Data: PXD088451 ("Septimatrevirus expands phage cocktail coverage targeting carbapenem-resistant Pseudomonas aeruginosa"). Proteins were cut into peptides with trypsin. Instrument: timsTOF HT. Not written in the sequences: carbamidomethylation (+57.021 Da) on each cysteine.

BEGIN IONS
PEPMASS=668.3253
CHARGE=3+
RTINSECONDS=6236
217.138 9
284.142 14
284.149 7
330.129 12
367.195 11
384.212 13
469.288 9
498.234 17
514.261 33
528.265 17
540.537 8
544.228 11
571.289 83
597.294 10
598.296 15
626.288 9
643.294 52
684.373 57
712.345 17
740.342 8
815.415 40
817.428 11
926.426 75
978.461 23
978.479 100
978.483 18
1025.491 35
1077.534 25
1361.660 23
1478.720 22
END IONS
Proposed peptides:
  VDVDVDPWVYMIGFGYK (confidence 99%)
Modifications: none
Elemental formula: C96H135N19O26S
Calculated mass: 2001.9546 Da
Error: -0.3 ppm
Intensity explained: 72%
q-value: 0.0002
Annotated peaks: 978.479 is y8 | 571.289 is y5 | 926.426 is b8 | 684.373 is y6 | 643.294 is b6 | 815.415 is y7 | 1025.491 is b9 | 514.261 is y4 | 1077.534 is y9 | 528.265 is b5 | 498.234 is internal VDPW | 330.129 is internal DVD | 367.195 is y3 | 740.342 is b7